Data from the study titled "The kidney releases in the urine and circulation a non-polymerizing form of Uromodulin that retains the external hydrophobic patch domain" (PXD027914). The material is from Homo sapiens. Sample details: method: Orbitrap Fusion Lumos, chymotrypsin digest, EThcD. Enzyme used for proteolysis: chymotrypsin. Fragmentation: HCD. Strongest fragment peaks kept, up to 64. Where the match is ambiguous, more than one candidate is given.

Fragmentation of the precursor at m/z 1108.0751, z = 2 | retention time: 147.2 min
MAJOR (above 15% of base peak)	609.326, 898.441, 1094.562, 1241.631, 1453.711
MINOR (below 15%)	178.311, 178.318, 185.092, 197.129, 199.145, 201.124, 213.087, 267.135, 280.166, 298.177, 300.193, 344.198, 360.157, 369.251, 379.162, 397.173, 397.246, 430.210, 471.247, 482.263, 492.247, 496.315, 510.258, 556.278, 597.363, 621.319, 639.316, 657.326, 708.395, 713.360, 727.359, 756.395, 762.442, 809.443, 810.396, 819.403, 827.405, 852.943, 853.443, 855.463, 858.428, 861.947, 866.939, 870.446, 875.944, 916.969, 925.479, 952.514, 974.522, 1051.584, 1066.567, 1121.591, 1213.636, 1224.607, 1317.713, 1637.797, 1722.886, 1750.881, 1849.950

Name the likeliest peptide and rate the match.
- VRDLNDNAPVFPDPSIVVTF	confident, 99%

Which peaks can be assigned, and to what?
ion	m/z
y2	267.135
y7	762.442
y9	974.522
y10	1121.591
y12	1317.713
b6	713.360
b7	827.405
b8	898.441
b10	1094.562
b11	1241.631
b11 2+	621.319
b13	1453.711
b13 2+	727.359
b15	1637.797
b15 2+	819.403
b16	1750.881
b16 2+	875.944
b17	1849.950
b17 2+	925.479
b11-NH3	1224.607
b15-H2O 2+	810.396
b16-H2O 2+	866.939
b17-NH3 2+	916.969
a8	870.446
a10	1066.567
a11	1213.636
a16	1722.886
internal PS	185.092
internal PV	197.129
internal VV	199.145
internal SI	201.124
internal PD	213.087
internal PSI-H2O	280.166
internal PSI	298.177
internal SIV	300.193
internal PVF	344.198
internal FPD	360.157
internal PDPS	397.173
internal PSIV	397.246
internal PSIVV	496.315
internal PDPSI	510.258
internal PVFPD	556.278
internal PSIVVT	597.363
internal PDPSIV	609.326

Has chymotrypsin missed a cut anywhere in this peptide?
1 left uncut: after L4.